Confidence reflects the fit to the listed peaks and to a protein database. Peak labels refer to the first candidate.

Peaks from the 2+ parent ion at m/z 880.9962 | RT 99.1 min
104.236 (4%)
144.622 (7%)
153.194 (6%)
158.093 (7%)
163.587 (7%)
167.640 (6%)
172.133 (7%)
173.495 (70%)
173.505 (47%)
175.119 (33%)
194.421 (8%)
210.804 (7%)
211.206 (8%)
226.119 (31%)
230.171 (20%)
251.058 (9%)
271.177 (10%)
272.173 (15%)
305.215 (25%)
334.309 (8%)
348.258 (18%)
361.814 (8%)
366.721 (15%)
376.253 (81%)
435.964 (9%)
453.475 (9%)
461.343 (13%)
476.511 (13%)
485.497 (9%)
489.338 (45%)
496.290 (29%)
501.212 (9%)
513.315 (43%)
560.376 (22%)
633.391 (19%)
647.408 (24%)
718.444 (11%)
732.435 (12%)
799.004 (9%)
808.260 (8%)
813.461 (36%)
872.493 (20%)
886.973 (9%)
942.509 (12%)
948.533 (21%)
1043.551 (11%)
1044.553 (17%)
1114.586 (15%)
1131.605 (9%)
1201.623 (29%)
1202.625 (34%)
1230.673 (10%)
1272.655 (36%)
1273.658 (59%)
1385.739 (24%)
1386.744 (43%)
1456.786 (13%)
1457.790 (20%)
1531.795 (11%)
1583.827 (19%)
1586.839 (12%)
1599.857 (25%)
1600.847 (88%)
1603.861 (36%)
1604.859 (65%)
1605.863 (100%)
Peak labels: 175.119 (y1 +R), 513.315 (y4 +PQI), 813.461 (y8), 942.509 (y9 +E), 1043.551 (y10 +T), 1114.586 (y11 +A), 1201.623 (y12 +S), 1272.655 (y13 +A), 1385.739 (y14 +I), 376.253 (b1 +(tmtpro)-A), 489.338 (b2 +I), 560.376 (b3 +A), 647.408 (b4 +S), 718.444 (b5 +A), 948.533 (b7 +TE), 158.093 (y1-NH3), 271.177 (y2-NH3), 496.290 (y4-NH3), 1131.605 (b10-H2O), 1230.673 (b11-H2O), 348.258 (a1), 461.343 (a2), 872.493 (parent-NH3(2+)), 305.215 (whole tag), 1202.625 (y12 13C)
Peptide call: (tmtpro)-AIASATEGGSVPQIR
Confidence: 99%
Modifications: a TMTpro tag on the N-terminus; Molecular formula: C69[13C]7H130N20[15N]2O25; Calculated monoisotopic mass: 1759.9753 Da; Mass error: +1.4 ppm; Intensity explained: 41%; Bond coverage: 9 of 14; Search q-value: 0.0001; Source protein: Apoptosis-inducing factor 1, mitochondrial (Aifm1, Q9Z0X1); Position in protein: 112-126; Species: Mus musculus; Neutral mass: 1759.978 Da; Order not fixed by the main ion series: G8-V11, P12-I14

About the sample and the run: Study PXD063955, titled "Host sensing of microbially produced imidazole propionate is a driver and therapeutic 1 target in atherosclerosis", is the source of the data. Sample species: Mus musculus. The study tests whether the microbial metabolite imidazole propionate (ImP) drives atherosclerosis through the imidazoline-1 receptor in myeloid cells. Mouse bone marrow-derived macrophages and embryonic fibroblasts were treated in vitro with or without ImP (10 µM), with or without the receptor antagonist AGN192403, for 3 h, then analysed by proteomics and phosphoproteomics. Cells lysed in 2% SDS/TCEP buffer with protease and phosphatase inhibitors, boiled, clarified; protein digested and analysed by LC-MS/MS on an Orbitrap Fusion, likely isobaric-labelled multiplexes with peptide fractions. Cleavage enzyme: trypsin. Instrument and fragmentation method: Orbitrap Fusion, HCD.